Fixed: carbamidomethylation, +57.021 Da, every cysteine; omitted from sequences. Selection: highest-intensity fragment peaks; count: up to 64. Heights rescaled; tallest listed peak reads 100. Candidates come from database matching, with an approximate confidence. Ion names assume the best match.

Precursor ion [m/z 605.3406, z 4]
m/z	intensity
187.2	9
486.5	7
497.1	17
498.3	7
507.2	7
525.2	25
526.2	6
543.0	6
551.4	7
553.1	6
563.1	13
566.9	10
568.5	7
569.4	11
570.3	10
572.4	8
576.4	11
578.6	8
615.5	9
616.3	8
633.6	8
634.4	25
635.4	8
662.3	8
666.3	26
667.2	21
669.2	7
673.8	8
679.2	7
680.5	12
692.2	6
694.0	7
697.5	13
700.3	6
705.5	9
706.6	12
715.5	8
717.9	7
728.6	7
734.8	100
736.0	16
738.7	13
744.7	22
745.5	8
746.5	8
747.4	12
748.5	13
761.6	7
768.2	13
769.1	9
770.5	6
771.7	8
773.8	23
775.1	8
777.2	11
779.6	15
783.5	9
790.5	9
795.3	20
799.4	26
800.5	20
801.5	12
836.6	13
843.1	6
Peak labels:
187.2 → b2
497.1 → y4
498.3 → y4 iso1
634.4 → y5
635.4 → y5 iso1
680.5 → y11^2
706.6 → y17^3 or b12-18^2
715.5 → b12^2
744.7 → y12^2
747.4 → y6
773.8 → y19^3
799.4 → b7-17
836.6 → b14^2
Peptide candidates: {"VSDK[Label:13C(6)15N(2)]EK[Label:13C(6)15N(2)]IDQLQEELLHTQLK[Label:13C(6)15N(2)]": 0.99}
Formula: C86[13C]18H176N22[15N]6O36
Calculated monoisotopic mass: 2417.3228 Da
Error: +4.3 ppm
Cleavages seen: 8 of 19
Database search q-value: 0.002
From protein: Dynamin-like GTPase OPA1, mitochondrial (OPA1, O60313)
Protein positions: 209-228
Neutral mass: 2417.333 Da

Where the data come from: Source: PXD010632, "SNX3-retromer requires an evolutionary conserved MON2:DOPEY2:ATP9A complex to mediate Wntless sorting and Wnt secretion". The sample was sourced from Homo sapiens. The sample: strain: RPE-1; material: cell lysate; extract: GFP nanotrap immunoprecipitation; silac channels: GFP (light), GFP-SNX3 (medium), GFP-SNX12 (heavy). Protein digestion was performed with trypsin. Mass spectrometer LTQ Orbitrap Velos, fragmentation CID. Low-resolution MS/MS; allow 0.5 m/z on fragment masses.